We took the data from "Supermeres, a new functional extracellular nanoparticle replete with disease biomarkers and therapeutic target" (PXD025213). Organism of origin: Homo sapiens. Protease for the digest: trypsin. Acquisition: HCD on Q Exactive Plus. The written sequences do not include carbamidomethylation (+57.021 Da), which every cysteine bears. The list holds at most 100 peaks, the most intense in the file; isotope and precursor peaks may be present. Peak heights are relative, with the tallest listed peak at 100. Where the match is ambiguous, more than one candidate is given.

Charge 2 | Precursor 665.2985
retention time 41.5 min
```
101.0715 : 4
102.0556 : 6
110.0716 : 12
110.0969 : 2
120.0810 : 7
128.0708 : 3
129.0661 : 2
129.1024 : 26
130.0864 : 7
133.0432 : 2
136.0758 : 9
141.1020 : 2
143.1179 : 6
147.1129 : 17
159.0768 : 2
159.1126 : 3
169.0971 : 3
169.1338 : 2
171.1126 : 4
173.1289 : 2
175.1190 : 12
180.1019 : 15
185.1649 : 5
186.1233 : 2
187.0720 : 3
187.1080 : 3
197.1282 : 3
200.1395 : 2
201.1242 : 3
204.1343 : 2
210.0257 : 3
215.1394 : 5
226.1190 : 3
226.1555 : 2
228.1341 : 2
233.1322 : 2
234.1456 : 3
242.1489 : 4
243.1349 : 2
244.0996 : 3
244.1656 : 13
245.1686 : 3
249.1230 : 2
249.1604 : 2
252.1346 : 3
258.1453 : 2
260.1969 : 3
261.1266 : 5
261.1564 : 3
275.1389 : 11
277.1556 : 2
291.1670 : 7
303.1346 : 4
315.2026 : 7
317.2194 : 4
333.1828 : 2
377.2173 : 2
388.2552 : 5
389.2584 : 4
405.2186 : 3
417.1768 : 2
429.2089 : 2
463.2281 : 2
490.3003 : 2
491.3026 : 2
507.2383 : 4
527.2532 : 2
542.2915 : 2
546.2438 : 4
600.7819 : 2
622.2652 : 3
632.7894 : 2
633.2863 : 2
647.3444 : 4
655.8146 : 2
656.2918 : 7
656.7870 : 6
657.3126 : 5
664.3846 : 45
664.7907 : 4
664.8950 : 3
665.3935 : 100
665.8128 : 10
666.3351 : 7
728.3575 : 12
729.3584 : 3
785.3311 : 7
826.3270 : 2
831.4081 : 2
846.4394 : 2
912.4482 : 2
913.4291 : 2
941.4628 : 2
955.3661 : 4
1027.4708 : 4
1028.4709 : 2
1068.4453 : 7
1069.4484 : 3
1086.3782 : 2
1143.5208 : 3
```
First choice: [Delta:H(2)C(2)]-EFNKYDTDGSK - moderate, 80%; or other - very low, 20%
Interpreted peaks: 102.0556 = imm E | 120.0810 = imm F | 128.0708 = a1 | 129.1024 = y1-H2O | 130.0864 = y1-NH3 | 136.0758 = imm Y | 147.1129 = y1 | 234.1456 = y2 | 275.1389 = a2 | 291.1670 = y3 | 303.1346 = b2 | 417.1768 = b3 | 507.2383 = y5 | 622.2652 = y6 | 656.2918 = precursor-H2O^2 | 785.3311 = y7 | 913.4291 = y8 | 1027.4708 = y9 | 1028.4709 = y9 M+1